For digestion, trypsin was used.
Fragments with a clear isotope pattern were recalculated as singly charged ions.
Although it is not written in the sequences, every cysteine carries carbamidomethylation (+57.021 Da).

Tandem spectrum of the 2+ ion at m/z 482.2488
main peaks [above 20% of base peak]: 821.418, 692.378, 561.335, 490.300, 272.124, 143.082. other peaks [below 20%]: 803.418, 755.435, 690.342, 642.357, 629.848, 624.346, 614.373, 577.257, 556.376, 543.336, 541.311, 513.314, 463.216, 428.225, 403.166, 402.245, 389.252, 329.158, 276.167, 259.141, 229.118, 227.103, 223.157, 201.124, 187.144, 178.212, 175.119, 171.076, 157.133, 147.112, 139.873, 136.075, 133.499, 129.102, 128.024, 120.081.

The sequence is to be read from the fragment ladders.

The neutral mass calculated from the precursor m/z 482.2488 and charge 2+ is 962.483 Da.

Here is the y series, read from the C-terminus and starting from water plus a proton (19.018):
y1 175.119: +156.101 = R
y2 276.167: +101.048 = T
y3 389.252: +113.085 = L/I
y4 490.300: +101.048 = T
y5 561.335: +71.035 = A
y6 692.378: +131.043 = M
y7 821.418: +129.040 = E
Last y ion to whole peptide (MH+): 142.07 = a mass that would fit A + A

In the b series, reading runs from the N-terminus and begins at a proton (1.007):
b ion 143.082: +142.075 = a mass that would fit A + A
b ion 272.124: +129.042 = E
b ion 403.166: +131.042 = M

Sequence with mass gaps: [142.075 Da]EMATLTR. L stands for leucine or isoleucine, which have the same mass.

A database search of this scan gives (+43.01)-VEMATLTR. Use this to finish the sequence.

- (+43.01)-V: calculated 142.074, observed 142.075
Calculated mass 962.486 Da; observed 962.483 Da.

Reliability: strong, 85%
Peak assignments: 175.119: y1, 276.167: y2, 389.252: y3, 490.300: y4, 561.335: y5, 692.378: y6, 821.418: y7, 143.082: b1, 272.124: b2, 403.166: b3, 259.141: y2-NH3